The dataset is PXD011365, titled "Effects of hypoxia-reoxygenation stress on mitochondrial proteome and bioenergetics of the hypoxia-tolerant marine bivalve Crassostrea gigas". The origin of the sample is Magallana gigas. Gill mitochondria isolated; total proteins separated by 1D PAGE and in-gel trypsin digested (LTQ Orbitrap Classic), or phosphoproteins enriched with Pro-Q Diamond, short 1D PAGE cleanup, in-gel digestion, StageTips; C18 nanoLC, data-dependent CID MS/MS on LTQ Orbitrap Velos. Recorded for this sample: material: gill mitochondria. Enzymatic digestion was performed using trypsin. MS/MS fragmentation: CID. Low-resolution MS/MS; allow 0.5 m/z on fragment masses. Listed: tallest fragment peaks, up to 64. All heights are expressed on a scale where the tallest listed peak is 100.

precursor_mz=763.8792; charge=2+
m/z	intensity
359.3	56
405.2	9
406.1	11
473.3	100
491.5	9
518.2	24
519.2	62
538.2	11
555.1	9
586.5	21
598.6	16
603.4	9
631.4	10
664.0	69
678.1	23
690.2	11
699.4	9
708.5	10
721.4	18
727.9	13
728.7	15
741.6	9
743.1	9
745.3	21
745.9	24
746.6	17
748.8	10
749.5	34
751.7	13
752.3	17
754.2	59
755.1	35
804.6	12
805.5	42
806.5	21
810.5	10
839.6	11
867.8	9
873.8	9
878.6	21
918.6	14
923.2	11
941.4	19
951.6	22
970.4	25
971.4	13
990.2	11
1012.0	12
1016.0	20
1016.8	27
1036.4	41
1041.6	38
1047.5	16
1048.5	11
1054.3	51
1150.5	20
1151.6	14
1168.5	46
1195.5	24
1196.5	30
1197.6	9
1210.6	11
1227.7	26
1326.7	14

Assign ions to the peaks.
359.3 y3 +PSR | 473.3 y4 +N | 586.5 y5 +L | 749.5 y6 +Y | 878.6 y7 +E | 1041.6 y8 +Y | 1227.7 y10 +GE | 1326.7 y11 +V | 664.0 y11 2+ | 631.4 b6-H2O

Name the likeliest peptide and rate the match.
TVVGEYEYLNPSR
Confidence in the match: near certain, 99%